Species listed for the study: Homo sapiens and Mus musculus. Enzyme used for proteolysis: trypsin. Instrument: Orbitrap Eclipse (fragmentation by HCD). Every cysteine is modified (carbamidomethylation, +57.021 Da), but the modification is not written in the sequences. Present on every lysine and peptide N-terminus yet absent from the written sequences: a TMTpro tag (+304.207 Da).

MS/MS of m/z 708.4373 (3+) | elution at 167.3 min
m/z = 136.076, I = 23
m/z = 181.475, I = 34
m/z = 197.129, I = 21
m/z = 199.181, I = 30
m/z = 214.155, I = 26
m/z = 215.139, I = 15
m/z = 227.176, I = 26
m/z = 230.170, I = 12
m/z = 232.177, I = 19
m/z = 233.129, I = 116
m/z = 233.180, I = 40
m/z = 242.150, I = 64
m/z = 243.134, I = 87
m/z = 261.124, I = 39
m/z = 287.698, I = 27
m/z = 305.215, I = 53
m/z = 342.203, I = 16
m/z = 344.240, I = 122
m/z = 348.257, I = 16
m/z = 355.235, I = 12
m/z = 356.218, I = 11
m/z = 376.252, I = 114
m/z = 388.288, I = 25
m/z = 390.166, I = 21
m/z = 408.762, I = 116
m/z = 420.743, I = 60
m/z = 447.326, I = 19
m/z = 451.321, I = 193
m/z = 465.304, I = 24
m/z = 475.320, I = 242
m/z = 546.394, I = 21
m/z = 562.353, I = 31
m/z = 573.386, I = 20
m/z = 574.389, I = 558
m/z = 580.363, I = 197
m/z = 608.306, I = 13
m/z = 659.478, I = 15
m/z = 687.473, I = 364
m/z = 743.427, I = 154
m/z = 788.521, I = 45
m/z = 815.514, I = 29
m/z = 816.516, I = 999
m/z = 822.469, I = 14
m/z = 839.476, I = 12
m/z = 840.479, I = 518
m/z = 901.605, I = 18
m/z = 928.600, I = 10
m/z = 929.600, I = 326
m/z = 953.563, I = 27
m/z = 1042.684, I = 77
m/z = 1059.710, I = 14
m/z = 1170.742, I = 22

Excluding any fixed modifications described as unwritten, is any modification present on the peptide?
No, there is none to report.

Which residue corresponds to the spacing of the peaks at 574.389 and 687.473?
Observed difference: 113.084. Matching residue: leucine or isoleucine (L/I). Residue mass: 113.084.

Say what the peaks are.
451.321 [y1], 580.363 [y2], 743.427 [y3], 840.479 [y4], 420.743 [y4^2], 953.563 [y5], 376.252 [b1], 475.320 [b2], 574.389 [b3], 687.473 [b4], 816.516 [b5], 929.600 [b6], 1042.684 [b7], 1170.742 [b8], 562.353 [y2-H2O], 822.469 [y4-H2O], 348.257 [a1], 447.326 [a2], 546.394 [a3], 659.478 [a4], 788.521 [a5], 901.605 [a6], 199.181 [int LL-CO], 214.155 [int LQ-CO], 215.139 [int LE-CO], 227.176 [int LL], 233.129 [int PY-CO], 242.150 [int LQ], 243.134 [int LE], 261.124 [int PY], 342.203 [int VLE], 355.235 [int LLQ], 356.218 [int LEL], 390.166 [int PYE], 136.076 [immonium Y], 305.215 [intact tag]

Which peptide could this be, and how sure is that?
AVVLELLQIPYEK (confidence 0.99)

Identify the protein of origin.
Inositol 1,4,5-trisphosphate-gated calcium channel ITPR1 (ITPR1, Q14643, Homo sapiens), residues 1222 to 1234 (shared; other genes: 1).

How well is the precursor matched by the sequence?
Calculated m/z 708.4372 implies an error of +0.1 ppm.

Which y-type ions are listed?
y1, y2, y3, y4 and y5.